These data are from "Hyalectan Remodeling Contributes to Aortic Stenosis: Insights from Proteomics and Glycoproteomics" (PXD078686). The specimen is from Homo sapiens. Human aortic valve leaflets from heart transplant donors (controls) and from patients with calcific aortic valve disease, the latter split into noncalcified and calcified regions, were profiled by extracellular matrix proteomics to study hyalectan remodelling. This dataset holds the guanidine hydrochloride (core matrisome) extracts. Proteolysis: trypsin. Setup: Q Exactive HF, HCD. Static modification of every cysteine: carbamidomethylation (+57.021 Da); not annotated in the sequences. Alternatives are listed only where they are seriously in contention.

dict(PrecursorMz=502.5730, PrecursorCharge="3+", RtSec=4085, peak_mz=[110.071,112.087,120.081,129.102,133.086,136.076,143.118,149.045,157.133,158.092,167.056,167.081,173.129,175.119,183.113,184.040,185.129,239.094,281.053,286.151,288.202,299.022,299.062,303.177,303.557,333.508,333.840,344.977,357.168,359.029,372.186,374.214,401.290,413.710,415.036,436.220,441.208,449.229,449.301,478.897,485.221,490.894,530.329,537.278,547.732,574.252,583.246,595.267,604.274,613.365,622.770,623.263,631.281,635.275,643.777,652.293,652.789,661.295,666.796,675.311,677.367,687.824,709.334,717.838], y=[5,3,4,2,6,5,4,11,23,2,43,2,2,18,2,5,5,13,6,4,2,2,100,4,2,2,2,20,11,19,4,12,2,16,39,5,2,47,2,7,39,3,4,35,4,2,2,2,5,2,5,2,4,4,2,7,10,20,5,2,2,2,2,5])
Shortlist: {"ALNLGYALDYAQR plus a calcium ion in place of two protons (+37.947 Da), site not determined": "90%"}
Protein: Collagen alpha-3(VI) chain (COL6A3, P12111)
Position in protein: 913-925
Organism: Homo sapiens
Measured neutral mass: 1504.697 Da
Ions assigned:
537.278 y_4
157.133 a_2
661.295 y_11²⁺
175.119 y_1
374.214 y_3
652.789 y_11-NH3²⁺
652.293 y_11-H2O²⁺
478.897 y_12³⁺
136.076 Y immonium
185.129 b_2
717.838 y_12²⁺
604.274 y_10²⁺
303.177 y_2
286.151 y_2-NH3
547.732 y_9²⁺
112.087 R-NH3 immonium
158.092 y_1-NH3
595.267 y_10-H2O²⁺